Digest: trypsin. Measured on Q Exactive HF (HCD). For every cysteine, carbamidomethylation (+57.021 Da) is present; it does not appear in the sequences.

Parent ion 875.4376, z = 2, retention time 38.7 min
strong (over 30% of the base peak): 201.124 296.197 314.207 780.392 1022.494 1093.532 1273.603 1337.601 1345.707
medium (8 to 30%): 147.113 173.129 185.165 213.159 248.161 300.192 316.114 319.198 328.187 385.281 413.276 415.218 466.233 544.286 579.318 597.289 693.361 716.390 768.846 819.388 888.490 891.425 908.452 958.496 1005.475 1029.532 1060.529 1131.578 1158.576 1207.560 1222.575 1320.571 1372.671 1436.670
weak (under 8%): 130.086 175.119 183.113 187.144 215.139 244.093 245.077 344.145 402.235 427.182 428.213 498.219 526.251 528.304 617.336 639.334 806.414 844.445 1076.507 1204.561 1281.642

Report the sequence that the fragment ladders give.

For the precursor at m/z 875.4376 in charge state 2+, the neutral mass is 1748.861 Da.

y ladder (C-terminus first), start = water + proton (19.018):
y1 147.113: +128.095 = K
y2 248.161: +101.048 = T
y3 319.198: +71.037 = A
y4 466.233: +147.035 = M(+15.99)
y5 579.318: +113.085 = L/I
y6 693.361: +114.043 = N
y7 780.392: +87.031 = S
y8 908.452: +128.060 = Q
y9 1022.494: +114.042 = N
y10 1093.532: +71.038 = A
y11 1222.575: +129.043 = E
y12 1337.601: +115.026 = D
y13 1436.670: +99.069 = V
Last y -> MH+ (whole peptide): 313.20 = a stretch that the mass alone does not identify

b ions read from the N-terminal end; the starting point is a proton (1.007):
b2 201.124: +200.117 = tentatively L/I + S, or T + V, order unknown
b3 314.207: +113.083 = L/I
b4 413.276: +99.069 = V
b5 528.304: +115.028 = D

Combined: <gap 200.117>LVDEANQSNLM(ox)ATK. These steps give only the mass of each gap. Each L may be isoleucine.

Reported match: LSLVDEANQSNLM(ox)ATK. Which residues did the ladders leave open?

LS weighs 200.116, for the gap of 200.117.
Peptide mass: 1748.861 Da (calculated).

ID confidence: 99%
Ions assigned:
| m/z | ion |
|---|---|
| 296.197 | b(3)-H2O |
| 1337.601 | y(12) |
| 1022.494 | y(9) |
| 780.392 | y(7) |
| 1093.532 | y(10) |
| 1273.603 | y(12)-CH4SO |
| 314.207 | b(3) |
| 201.124 | b(2) |
| 1436.670 | y(13) |
| 1222.575 | y(11) |
| 466.233 | y(4) |
| 319.198 | y(3) |
| 385.281 | a(4) |
| 908.452 | y(8) |
| 1029.532 | y(10)-CH4SO |
| 958.496 | y(9)-CH4SO |
| 185.165 | internal LV-CO |
| 248.161 | y(2) |
| 579.318 | y(5) |
| 147.113 | y(1) |
| 693.361 | y(6) |
| 1320.571 | y(12)-NH3 |
| 413.276 | b(4) |
| 173.129 | a(2) |
| 328.187 | internal LVD |
| 300.192 | internal SLV |
| 1158.576 | y(11)-CH4SO |
| 1005.475 | y(9)-NH3 |
| 1372.671 | y(13)-CH4SO |
| 316.114 | internal DEA |
| 716.390 | y(7)-CH4SO |
| 415.218 | internal SLVD |
| 213.159 | internal LV |
| 891.425 | y(8)-NH3 |
| 1076.507 | y(10)-NH3 |
| 245.077 | internal DE |
| 528.304 | b(5) |
| 130.086 | y(1)-NH3 |
| 1204.561 | y(11)-H2O |
| 344.145 | internal VDE |
| 183.113 | b(2)-H2O |
| 402.235 | y(4)-CH4SO |
| 639.334 | b(6)-H2O |